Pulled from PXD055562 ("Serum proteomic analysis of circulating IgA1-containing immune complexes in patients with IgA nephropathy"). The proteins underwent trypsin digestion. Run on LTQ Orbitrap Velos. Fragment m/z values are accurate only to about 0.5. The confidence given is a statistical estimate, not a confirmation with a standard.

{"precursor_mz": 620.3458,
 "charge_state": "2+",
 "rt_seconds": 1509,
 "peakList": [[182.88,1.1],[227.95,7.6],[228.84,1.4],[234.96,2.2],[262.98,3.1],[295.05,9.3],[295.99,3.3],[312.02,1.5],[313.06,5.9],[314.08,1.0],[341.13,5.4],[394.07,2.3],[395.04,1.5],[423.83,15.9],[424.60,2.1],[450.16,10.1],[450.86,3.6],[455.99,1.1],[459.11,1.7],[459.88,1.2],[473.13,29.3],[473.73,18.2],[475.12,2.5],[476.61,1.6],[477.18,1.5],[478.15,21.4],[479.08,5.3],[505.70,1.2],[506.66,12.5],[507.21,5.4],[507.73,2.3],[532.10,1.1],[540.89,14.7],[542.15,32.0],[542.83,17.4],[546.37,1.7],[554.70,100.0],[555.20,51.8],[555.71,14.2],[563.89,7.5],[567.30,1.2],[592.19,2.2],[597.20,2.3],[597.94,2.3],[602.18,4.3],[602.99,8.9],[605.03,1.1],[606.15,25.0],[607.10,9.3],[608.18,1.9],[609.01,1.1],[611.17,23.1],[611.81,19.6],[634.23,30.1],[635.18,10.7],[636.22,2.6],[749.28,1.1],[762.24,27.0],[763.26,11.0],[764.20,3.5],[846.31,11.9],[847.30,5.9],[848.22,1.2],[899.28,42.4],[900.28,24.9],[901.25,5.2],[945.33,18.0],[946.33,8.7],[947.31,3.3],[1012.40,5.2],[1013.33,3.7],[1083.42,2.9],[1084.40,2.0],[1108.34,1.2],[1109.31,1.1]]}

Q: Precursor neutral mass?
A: 1238.677 Da; that is (m/z − 1.00728) times 2.

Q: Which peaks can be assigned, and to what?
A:
295.05,y2
394.07,y3
606.15,y5
762.24,y6
899.28,y7
1012.40,y8
506.66,y8++
1083.42,y9
542.15,y9++
227.95,b3
341.13,b4
478.15,b5
634.23,b6
846.31,b8
423.83,b8++
945.33,b9
473.13,b9++
554.70,b10++
313.06,a4
450.16,y7++ or a5
611.17,precursor-H2O++
479.08,b5 M+1
607.10,y5 M+1
635.18,b6 M+1
763.26,y6 M+1
847.30,b8 M+1
900.28,y7 M+1
946.33,b9 M+1
1013.33,y8 M+1
1084.40,y9 M+1

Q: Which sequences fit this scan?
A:
1. GVALHRPDVYL | 99%

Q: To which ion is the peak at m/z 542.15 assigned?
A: You are looking at y9++ at m/z 542.15, which corresponds to the last 9 residues (ALHRPDVYL), charge 2+.

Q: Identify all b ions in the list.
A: b3, b4, b5, b6, b8, b9 and b10.

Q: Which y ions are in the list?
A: y2, y3, y5, y6, y7, y8 and y9.